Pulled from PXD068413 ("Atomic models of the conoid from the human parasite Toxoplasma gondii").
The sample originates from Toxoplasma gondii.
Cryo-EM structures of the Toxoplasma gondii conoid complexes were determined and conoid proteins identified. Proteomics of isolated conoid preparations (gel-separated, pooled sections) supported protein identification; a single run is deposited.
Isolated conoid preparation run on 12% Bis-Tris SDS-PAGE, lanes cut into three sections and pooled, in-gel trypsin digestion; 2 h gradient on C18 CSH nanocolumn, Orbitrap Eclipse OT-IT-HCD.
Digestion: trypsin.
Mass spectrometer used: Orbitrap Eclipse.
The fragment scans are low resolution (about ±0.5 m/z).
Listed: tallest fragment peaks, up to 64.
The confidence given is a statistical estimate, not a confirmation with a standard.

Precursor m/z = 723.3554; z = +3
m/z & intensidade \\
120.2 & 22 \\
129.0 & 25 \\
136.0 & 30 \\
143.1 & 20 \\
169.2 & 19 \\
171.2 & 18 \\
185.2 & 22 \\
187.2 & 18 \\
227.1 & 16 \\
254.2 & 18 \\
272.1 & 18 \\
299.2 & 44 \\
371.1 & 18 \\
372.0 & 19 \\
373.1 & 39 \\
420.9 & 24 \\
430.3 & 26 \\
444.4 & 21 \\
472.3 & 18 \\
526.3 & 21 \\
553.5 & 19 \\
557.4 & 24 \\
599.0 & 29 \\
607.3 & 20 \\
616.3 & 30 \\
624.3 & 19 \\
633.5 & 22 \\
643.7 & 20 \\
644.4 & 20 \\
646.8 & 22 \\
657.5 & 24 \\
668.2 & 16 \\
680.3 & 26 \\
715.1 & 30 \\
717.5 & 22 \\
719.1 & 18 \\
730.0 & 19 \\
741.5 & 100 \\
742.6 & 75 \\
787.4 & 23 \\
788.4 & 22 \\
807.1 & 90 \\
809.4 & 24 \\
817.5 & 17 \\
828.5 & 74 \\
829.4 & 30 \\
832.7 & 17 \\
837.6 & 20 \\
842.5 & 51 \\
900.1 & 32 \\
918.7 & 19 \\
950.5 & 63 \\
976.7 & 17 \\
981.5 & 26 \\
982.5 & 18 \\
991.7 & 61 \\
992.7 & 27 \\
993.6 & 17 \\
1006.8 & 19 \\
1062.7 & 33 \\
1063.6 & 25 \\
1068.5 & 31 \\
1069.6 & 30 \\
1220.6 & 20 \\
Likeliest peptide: GLQISTC(+57.02)NTMAYSPSLATPR [99%]
PTMs: carbamidomethylation on C7
Theoretical neutral mass: 2167.0402 Da
Bonds covered: 11 of 19
Protein: Alveolin domain containing intermediate filament IMC14 (ALV9, A0A125YGR4)
Organism: Toxoplasma gondii
Measured neutral mass: 2167.044 Da
Order not fixed by the main ion series: G1-L2, I4-M10, P19-R20
Ions assigned:
| m/z | ion |
|---|---|
| 136.0 | Imm-Y |
| 171.2 | b2 |
| 187.2 | y3^2 |
| 254.2 | y2-H2O |
| 272.1 | y2 |
| 299.2 | b3 |
| 373.1 | y3 |
| 444.4 | y4 |
| 557.4 | y5 |
| 644.4 | y6 |
| 717.5 | p-H2O^3 |
| 741.5 | y7 |
| 828.5 | y8 |
| 829.4 | y8+i |
| 991.7 | y9 |
| 992.7 | y9+i |
| 1062.7 | y10 |
| 1063.6 | y10+i |